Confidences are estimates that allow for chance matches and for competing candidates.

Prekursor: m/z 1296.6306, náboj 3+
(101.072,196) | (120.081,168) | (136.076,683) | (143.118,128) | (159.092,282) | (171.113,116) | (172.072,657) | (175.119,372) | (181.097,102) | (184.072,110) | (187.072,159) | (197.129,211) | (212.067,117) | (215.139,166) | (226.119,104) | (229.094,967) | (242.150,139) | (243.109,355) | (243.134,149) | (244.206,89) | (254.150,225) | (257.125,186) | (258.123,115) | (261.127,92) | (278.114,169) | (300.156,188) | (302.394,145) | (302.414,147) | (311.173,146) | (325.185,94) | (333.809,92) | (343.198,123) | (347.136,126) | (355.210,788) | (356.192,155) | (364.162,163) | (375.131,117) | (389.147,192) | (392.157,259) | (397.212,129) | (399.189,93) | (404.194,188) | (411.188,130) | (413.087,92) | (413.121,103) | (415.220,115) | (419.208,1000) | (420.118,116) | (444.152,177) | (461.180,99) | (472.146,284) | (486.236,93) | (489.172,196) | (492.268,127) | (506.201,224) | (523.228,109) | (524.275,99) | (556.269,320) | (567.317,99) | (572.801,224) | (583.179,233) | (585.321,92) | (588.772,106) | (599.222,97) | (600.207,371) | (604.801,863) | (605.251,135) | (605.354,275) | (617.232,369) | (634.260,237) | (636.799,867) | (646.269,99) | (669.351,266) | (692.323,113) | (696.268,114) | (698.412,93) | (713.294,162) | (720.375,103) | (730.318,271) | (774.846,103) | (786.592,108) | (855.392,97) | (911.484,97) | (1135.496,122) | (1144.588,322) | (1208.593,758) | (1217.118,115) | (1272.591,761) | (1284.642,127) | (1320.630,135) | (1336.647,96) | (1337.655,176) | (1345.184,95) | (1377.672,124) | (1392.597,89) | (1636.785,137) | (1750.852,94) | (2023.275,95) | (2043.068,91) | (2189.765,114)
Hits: {"NGGYNQLC(+57.02)DIWAVGITAIELGELQPPM(+15.99)FDLHPM(+15.99)R": "90%"}
Monoisotopic mass: 3886.8481 Da | Precursor error: +5.6 ppm | Bonds covered: 12 of 33 | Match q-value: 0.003 | Organism: Homo sapiens | Neutral mass: 3886.870 Da | Stretches of unproven order: N1-G2, L7-I10, W11-A12, V13-Q24, P25-D29, P32-M33
Annotated peaks:
- y3, 419.208
- b3, 229.094
- y10++, 636.799
- y10-CH4SO++, 604.801
- y3-CH4SO, 355.210
- y10, 1272.591
- y10-CH4SO, 1208.593
- imm Y, 136.076
- b2, 172.072
- y1, 175.119
- b6-NH3, 617.232
- y4, 556.269
- imm W, 159.092
- y5-CH4SO, 605.354
- b7-NH3, 730.318
- y5, 669.351
- b4, 392.157
- b6, 634.260
- b5, 506.201
- b5-NH3, 489.172
- imm Q, 101.072
- int(LC(+57.02)D), 389.147
- int(ELG), 300.156
- int(GGY), 278.114
- imm F, 120.081
- a4, 364.162
- int(NQL), 356.192
- y4-CH4SO, 492.268
- int(GITA), 343.198
- b10, 1135.496
- b4-NH3, 375.131
- b3-NH3, 212.067
- int(TAIE), 415.220
- y11-CH4SO, 1336.647
- int(DIWA), 486.236
- b12, 1392.597

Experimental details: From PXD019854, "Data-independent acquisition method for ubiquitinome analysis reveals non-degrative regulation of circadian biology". organism=Homo sapiens. Protein cleavage by trypsin. Instrument: Q Exactive; fragmentation: HCD.